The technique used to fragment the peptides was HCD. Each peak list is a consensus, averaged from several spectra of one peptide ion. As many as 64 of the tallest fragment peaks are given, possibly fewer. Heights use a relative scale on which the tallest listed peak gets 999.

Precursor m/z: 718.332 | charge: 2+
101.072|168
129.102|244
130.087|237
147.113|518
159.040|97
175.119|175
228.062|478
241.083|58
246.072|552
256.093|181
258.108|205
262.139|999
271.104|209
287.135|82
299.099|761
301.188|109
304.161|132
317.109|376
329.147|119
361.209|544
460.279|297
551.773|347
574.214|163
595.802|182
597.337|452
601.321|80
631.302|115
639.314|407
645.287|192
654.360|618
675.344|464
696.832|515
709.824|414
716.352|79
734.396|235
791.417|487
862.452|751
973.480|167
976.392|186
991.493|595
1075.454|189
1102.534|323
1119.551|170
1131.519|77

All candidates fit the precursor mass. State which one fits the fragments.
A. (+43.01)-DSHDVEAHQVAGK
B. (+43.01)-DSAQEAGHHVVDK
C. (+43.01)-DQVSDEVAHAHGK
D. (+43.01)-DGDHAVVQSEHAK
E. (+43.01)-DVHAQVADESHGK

B.

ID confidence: 0.99
Annotated peaks:
| m/z | ion |
|---|---|
| 147.113 | y1 |
| 262.139 | y2 |
| 361.209 | y3 |
| 460.279 | y4 |
| 597.337 | y5 |
| 734.396 | y6 |
| 791.417 | y7 |
| 862.452 | y8 |
| 991.493 | y9 |
| 1119.551 | y10 |
| 595.802 | y11 2+ |
| 639.314 | y12 2+ |
| 159.040 | b1 |
| 246.072 | b2 |
| 317.109 | b3 |
| 574.214 | b5 |
| 976.392 | b9 |
| 1075.454 | b10 |
| 645.287 | b12 2+ |
| 129.102 | y1-H2O |
| 130.087 | y1-NH3 |
| 973.480 | y9-H2O |
| 1102.534 | y10-NH3 |
| 551.773 | y10-NH3 2+ |
| 228.062 | b2-H2O |
| 299.099 | b3-H2O |
| 709.824 | parent-NH3 2+ |
| 258.108 | int. QE |
| 287.135 | int. SAQ |
| 329.147 | int. AQE |
| 101.072 | Q immonium |